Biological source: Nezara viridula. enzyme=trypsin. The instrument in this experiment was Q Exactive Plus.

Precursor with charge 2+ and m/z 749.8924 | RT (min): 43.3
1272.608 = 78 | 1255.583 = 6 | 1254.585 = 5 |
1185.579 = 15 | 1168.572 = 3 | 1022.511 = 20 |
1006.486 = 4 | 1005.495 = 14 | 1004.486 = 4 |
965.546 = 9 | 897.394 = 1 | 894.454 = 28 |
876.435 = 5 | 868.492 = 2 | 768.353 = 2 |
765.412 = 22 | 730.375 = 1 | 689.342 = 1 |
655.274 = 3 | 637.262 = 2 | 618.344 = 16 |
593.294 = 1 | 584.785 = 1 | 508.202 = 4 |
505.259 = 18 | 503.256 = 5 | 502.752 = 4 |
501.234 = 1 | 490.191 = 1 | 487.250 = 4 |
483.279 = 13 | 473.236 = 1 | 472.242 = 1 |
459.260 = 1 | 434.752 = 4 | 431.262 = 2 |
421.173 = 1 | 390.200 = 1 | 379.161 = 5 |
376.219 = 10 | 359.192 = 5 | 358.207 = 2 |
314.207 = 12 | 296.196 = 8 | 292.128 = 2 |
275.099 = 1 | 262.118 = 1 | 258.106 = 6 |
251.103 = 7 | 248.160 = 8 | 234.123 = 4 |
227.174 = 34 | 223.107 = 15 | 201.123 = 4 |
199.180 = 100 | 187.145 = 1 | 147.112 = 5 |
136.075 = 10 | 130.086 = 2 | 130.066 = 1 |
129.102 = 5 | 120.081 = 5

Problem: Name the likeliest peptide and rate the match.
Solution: LISYQEFLEQTK
Match probability: 99%

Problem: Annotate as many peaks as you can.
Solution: 147.112: y1, 248.160: y2, 376.219: y3, 505.259: y4, 618.344: y5, 765.412: y6, 894.454: y7, 1022.511: y8, 1185.579: y9, 593.294: y9++, 1272.608: y10, 227.174: b2, 314.207: b3, 129.102: y1-H2O, 130.086: y1-NH3, 358.207: y3-H2O, 359.192: y3-NH3, 487.250: y4-H2O, 502.752: y8-H2O++, 1255.583: y10-NH3, 296.196: b3-H2O, 459.260: b4-H2O, 199.180: a2, 201.123: internal-IS, 223.107: internal-SY-CO, 251.103: internal-SY, 258.106: internal-QE, 292.128: internal-YQ, 379.161: internal-SYQ, 390.200: internal-EFL, 421.173: internal-YQE, 472.242: internal-LEQT, 508.202: internal-SYQE, 120.081: F immonium, 136.075: Y immonium, 503.256: y8-H2O++ M+1

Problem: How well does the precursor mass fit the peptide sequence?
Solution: Taking 749.8930 as the calculated m/z, the error equals -0.8 ppm.

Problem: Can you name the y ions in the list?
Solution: y1, y2, y3, y4, y5, y6, y7, y8, y9 and y10.

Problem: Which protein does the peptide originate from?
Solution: EF-hand domain-containing protein (NEZAVI_LOCUS2724, A0A9P0EBB8), residues 307 to 318.

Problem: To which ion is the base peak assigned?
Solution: mz=199.180; ion=a2; description=the first 2 residues (LI), charge 1+, minus CO